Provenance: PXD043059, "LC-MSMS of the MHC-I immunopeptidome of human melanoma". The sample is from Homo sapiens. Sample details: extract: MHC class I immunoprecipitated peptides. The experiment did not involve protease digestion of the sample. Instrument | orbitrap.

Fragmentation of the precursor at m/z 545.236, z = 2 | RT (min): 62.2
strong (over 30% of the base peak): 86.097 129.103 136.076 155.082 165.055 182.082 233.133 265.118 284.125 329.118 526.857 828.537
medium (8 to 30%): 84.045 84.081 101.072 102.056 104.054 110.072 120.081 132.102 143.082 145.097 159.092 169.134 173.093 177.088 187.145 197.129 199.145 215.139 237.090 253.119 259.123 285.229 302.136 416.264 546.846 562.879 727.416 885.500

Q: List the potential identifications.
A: ATELQSMM(ox)Y
Confidence: good, 95%
Next best: nothing close

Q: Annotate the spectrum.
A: 84.045 -> imm(E-H2O); 86.097 -> imm(L/I); 101.072 -> imm(Q); 102.056 -> imm(E); 104.054 -> imm(M); 136.076 -> imm(Y); 145.097 -> a2; 155.082 -> b2-H2O; 173.093 -> b2; 182.082 -> y1; 265.118 -> y2-CH4SO; 284.125 -> b3-H2O; 302.136 -> b3; 329.118 -> y2

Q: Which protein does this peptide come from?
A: Transcription initiation protein SPT3 homolog (SUPT3H, O75486), residues 27 to 35.

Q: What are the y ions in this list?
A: y1 and y2.